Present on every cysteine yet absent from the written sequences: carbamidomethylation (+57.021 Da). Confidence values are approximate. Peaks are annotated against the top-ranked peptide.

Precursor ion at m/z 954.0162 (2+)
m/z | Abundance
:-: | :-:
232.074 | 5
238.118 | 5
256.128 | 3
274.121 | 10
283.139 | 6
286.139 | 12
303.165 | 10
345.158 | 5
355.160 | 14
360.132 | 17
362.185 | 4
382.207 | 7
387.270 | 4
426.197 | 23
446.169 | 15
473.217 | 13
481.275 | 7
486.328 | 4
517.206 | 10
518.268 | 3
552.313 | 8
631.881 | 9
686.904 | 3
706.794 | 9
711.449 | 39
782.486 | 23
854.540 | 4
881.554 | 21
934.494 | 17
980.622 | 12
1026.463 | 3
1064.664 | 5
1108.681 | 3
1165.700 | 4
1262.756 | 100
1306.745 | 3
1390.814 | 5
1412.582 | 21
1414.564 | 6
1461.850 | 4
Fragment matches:
- 232.074: internal-CA
- 274.121: internal-LC
- 283.139: internal-QPG
- 286.139: b2
- 345.158: internal-LCA
- 360.132: internal-CAQ
- 382.207: internal-PGQV
- 387.270: y3
- 446.169: b3
- 473.217: internal-LCAQ
- 481.275: internal-PGQVV
- 517.206: b4
- 552.313: internal-PGQVVA
- 631.881: y13++
- 711.449: y7
- 782.486: y8
- 881.554: y9
- 980.622: y10
- 1026.463: b9
- 1108.681: y11
- 1165.700: y12
- 1262.756: y13
- 1390.814: y14
- 1461.850: y15
Shortlist:
1) (+43.01)-ELCAQPGQVVAPGAVLVR (99%)
Mods: carbamylation on the N-terminus | Chemical formula: C82H139N25O25S | Precursor error: +4.4 ppm | Source protein: RNA polymerase II subunit A C-terminal domain phosphatase (CTDP1, Q9Y5B0) | Protein positions: 93-110

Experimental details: Taxonomy: Homo sapiens. Experimental condition: strain: BT-474; material: cultured breast cancer cells; extract: full proteome, hydrophilic strong anion exchange fractionation; fraction: 4. Enzyme: trypsin. The technique used to fragment the peptides was HCD.